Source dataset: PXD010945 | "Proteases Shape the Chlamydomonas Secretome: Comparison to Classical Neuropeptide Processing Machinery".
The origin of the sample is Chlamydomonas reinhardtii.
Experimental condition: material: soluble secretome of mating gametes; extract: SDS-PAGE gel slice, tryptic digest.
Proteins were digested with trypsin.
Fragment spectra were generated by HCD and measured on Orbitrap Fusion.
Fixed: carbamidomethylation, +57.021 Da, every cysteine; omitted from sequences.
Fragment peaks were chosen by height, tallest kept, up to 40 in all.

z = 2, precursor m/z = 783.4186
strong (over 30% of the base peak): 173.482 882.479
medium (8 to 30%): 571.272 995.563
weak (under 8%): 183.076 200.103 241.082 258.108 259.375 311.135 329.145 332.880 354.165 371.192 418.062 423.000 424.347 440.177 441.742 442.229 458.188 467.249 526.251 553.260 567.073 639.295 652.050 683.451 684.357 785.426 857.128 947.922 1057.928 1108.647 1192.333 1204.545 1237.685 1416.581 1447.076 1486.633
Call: EAQELLPGGVNSPVR (confidence 90%)
PTMs: none; Chemical formula: C67H112N20O23; Matched intensity: 65%; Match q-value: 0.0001; Protein match: Glutamate-1-semialdehyde 2,1-aminomutase, chloroplastic (GSA, Q39566); Position in protein: 48-62; Protein's organism: Chlamydomonas reinhardtii
Ions assigned: b2-H2O at 183.08, internal AQ at 200.10, internal QE at 258.11, b3-H2O at 311.14, b3 at 329.15, internal QEL at 371.19, b4-H2O at 440.18, y9++ at 441.74, internal AQEL at 442.23, b4 at 458.19, b5-H2O at 553.26, b5 at 571.27, b6 at 684.36, y8 at 785.43, y9 at 882.48, y10 at 995.56, y11 at 1108.65, y12 at 1237.69